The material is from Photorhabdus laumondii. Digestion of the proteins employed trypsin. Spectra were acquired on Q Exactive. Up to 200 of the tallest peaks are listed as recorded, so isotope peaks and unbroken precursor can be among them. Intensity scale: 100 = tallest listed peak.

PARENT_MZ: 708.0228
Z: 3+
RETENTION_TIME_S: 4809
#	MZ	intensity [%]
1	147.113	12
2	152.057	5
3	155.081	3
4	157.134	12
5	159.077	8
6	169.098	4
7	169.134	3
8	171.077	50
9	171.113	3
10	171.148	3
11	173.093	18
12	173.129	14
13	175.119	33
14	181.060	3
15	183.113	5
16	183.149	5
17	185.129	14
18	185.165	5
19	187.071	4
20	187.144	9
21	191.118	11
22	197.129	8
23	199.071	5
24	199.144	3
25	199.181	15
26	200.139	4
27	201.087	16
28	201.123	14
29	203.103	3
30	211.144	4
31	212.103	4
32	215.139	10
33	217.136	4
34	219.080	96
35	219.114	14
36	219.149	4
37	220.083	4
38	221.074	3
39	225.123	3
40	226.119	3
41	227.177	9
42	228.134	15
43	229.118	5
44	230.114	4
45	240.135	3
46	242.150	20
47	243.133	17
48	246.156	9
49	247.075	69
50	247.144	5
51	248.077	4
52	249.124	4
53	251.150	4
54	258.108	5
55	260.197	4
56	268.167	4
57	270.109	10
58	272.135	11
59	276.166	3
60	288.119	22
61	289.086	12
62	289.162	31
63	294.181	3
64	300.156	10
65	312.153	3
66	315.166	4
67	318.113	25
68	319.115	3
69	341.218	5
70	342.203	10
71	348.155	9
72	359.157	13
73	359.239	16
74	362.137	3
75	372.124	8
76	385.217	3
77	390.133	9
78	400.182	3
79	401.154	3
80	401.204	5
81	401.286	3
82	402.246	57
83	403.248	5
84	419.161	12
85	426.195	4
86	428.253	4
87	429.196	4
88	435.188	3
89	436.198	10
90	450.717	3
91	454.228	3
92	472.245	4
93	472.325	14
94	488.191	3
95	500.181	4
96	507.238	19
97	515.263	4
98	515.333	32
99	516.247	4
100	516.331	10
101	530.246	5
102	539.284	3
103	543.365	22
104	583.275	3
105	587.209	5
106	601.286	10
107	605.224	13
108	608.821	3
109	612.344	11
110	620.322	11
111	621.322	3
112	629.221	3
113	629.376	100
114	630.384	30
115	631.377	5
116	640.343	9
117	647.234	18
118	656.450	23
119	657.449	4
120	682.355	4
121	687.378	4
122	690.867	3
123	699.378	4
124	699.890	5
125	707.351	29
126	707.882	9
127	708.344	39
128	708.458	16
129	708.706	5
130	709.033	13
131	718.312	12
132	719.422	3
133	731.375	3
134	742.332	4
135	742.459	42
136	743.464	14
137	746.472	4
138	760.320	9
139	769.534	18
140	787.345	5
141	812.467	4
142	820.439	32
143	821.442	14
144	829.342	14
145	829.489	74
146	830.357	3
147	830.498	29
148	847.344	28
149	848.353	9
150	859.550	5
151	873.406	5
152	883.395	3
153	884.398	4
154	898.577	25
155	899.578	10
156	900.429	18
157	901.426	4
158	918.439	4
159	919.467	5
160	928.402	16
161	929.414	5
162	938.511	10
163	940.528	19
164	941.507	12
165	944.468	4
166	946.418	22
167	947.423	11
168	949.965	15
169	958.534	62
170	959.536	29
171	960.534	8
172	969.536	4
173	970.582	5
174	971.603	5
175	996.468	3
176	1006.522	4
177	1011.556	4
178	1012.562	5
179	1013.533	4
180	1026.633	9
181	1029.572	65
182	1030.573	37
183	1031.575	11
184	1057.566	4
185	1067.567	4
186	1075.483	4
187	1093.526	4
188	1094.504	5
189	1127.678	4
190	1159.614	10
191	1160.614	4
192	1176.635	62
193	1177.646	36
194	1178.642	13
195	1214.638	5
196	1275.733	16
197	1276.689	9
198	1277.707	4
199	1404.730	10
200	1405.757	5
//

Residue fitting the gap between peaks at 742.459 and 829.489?
Taking the difference yields 87.030, in agreement with serine (S), residue mass 87.032.

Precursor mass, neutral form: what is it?
First m/z − 1.00728, then × 3: 2121.047 Da.

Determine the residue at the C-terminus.
Arginine, i.e. R.

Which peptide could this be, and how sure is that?
DMATGEIEVFAESLNIINR
Confidence: 99%

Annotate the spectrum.
  629.376 y5
  219.080 a2
  829.489 y7
  247.075 b2
  1029.572 y9
  1176.635 y10
  958.534 y8
  402.246 y3
  742.459 y6
  1030.573 y9 iso1
  1177.646 y10 iso1
  175.119 y1
  515.333 y4
  289.162 y2
  630.384 y5 iso1
  830.498 y7 iso1
  959.536 y8 iso1
  847.344 b8
  318.113 b3
  288.119 int. TGE
  946.418 b9
  940.528 y8-18
  173.093 int. AT
  243.133 int. EI
  201.087 int. AE
  928.402 b9-18
  199.181 int. II-28
  228.134 int. LN
  743.464 y6 iso1
  173.129 int. SL-28
  201.123 int. SL
  219.114 int. FA
  829.342 b8-18
  359.157 int. ATGE
  1178.642 y10 iso2
  605.224 b6
  419.161 b4
  718.312 b7
  941.507 y8-17
  947.423 b9 iso1
  612.344 y5-17
  1031.575 y9 iso2
  191.118 int. FA-28
  272.135 y2-17
  270.109 int. TGE-18
  300.156 int. GEI
  1159.614 y10-17
  516.331 y4 iso1
  215.139 int. EI-28
  342.203 int. IEV
  848.353 b8 iso1
  348.155 int. FAE
  227.177 int. II
  960.534 y8 iso2
  159.077 int. TG
  403.248 y3 iso1
  247.144 int. VF
  631.377 y5 iso2
  587.209 b6-18
  229.118 int. EV
  183.113 int. SL-18
  401.204 int. TGEI
  341.218 int. LNI
  929.414 b9-18 iso1
  1160.614 y10-17 iso1
  1075.483 b10-18
  212.103 int. ATG-18
  230.114 int. ATG
  200.139 int. LN-28
  812.467 y7-17
  187.071 int. GE
  428.253 int. SLNI
  220.083 a2 iso1
  429.196 int. GEIE
  248.077 b2 iso1
  315.166 int. SLN
  219.149 int. VF-28
  1011.556 y9-18
  319.115 b3 iso1
  225.123 int. EI-18
  830.357 b8-18 iso1
  385.217 y3-17
  435.188 int. FAES
  401.154 b4-18
  155.081 int. AT-18